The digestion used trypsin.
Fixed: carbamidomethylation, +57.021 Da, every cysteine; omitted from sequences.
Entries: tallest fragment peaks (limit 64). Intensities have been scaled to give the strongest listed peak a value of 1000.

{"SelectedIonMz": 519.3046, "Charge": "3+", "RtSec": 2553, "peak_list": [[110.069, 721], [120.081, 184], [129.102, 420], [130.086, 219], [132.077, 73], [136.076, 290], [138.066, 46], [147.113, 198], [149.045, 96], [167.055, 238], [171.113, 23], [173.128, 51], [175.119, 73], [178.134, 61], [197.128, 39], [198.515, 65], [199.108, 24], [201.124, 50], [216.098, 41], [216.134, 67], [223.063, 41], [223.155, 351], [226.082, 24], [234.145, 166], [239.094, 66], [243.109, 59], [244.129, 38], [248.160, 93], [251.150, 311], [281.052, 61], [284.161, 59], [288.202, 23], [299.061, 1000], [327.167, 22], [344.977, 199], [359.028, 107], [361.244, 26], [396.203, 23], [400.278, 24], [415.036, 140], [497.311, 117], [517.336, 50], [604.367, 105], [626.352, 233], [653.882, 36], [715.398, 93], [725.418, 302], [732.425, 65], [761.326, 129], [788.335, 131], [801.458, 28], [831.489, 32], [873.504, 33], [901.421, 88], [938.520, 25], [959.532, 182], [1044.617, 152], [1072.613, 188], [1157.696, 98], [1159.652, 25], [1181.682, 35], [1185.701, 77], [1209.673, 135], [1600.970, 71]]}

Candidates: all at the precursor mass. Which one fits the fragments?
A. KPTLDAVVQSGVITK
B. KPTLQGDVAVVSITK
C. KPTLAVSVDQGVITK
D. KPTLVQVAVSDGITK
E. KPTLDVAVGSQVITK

A (KPTLDAVVQSGVITK). Matched b and y ions per candidate: 9 for A, 3 for B, 4 for C, 3 for D and 6 for E.

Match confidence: 0.99
Peak labels: y1-H2O at 129.10; b7 at 725.42; b6 at 626.35; y1-NH3 at 130.09; y1 at 147.11; y6 at 604.37; y2 at 248.16; y7-NH3 at 715.40; y7 at 732.43; y5 at 517.34; y8 at 831.49; y3 at 361.24